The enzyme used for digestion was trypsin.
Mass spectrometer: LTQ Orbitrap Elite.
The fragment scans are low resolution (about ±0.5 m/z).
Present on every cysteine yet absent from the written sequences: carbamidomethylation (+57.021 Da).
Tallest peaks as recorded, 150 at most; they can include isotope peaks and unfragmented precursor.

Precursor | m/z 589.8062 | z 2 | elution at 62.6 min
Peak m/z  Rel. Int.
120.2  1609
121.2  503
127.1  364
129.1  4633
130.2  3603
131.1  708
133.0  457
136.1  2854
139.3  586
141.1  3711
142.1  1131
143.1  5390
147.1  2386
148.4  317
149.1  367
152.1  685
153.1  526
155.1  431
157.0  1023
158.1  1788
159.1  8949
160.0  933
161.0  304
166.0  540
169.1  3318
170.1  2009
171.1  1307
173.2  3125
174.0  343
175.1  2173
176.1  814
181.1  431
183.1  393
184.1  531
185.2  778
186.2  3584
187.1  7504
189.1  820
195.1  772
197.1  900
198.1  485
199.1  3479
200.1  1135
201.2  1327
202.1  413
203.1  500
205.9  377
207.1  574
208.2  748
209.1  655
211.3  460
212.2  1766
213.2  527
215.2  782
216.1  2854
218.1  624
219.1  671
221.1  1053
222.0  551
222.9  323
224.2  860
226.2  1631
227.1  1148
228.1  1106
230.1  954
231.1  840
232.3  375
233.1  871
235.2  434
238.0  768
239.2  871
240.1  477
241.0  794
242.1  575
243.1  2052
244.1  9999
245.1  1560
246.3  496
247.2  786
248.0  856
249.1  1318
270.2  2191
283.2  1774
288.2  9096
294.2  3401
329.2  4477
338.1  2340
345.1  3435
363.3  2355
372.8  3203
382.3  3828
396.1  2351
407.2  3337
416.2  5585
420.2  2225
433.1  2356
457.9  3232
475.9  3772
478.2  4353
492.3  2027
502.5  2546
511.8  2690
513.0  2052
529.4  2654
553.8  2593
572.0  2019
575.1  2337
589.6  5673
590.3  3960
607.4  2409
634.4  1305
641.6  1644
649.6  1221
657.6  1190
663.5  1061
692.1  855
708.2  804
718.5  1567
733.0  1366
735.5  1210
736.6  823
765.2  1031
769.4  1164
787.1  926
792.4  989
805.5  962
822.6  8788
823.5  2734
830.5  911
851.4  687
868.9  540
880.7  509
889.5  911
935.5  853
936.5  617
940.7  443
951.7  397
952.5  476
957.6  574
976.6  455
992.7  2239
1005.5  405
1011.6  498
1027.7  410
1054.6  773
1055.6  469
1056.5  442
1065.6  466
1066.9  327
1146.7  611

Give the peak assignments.
147.1 → y1
294.2 → y2
407.2 → y3
478.2 → y4
607.4 → y5
735.5 → y6
822.6 → y7
935.5 → y8
992.7 → y9
187.1 → b2
244.1 → b3
129.1 → y1-H2O
169.1 → b2-H2O
226.2 → b3-H2O
159.1 → a2
216.1 → a3
120.2 → F immonium
823.5 → y7 13C
936.5 → y8 13C

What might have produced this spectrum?
DAGISQEALFK
Est. probability: 99%
Competing matches: -

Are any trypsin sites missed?
Missed sites: 0.

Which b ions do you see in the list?
b2 and b3.

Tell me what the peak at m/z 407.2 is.
The identity of the m/z 407.2 peak is y3: the last 3 residues (LFK), charge 1+.